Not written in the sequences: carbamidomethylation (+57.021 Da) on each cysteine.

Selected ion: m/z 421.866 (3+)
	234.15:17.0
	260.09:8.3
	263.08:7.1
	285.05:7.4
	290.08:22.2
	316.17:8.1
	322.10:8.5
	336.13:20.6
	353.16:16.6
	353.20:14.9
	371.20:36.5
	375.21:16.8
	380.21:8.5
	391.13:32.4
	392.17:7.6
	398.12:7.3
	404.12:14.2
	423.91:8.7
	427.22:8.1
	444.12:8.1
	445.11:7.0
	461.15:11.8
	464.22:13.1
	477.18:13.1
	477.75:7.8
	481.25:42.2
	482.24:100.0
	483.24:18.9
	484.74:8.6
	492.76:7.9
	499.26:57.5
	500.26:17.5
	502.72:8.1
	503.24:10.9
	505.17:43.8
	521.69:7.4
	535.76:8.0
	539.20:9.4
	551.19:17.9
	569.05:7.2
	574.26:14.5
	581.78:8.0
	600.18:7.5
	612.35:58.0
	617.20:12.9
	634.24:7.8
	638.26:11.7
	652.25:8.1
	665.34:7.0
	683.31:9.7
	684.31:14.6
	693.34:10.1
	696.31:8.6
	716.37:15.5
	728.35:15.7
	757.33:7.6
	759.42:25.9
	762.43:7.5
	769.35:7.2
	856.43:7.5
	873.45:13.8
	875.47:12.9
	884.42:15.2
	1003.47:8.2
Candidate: TCENFIQHSK
Confidence: almost certain, 99%
Could also be: -
Calculated monoisotopic mass: 1262.5714 Da
Bonds covered: 7 of 9
Measured neutral mass: 1262.576 Da
Order not fixed by the main ion series: C2-E3, S9-K10
Assigned peaks: 234.15 is y2+ | 371.20 is y3+ | 499.26 is y4+ | 612.35 is y5+ | 759.42 is y6+ | 380.21 is y6++ | 873.45 is y7+ | 581.78 is y9++ | 391.13 is b3+ | 505.17 is b4+ | 652.25 is b5+ | 353.20 is y3-H2O+ | 481.25 is y4-H2O+ | 482.24 is y4-NH3+ | 856.43 is y7-NH3+ | 492.76 is y8-H2O++ | 634.24 is b5-H2O+ | 477.18 is a4+ | 353.16 is internal QHS | 375.21 is internal NFI

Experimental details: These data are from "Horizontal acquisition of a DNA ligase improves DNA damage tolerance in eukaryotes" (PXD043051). Sample source (organism): Adineta vaga. Cleaved with trypsin. The measurements were made on timsTOF Pro.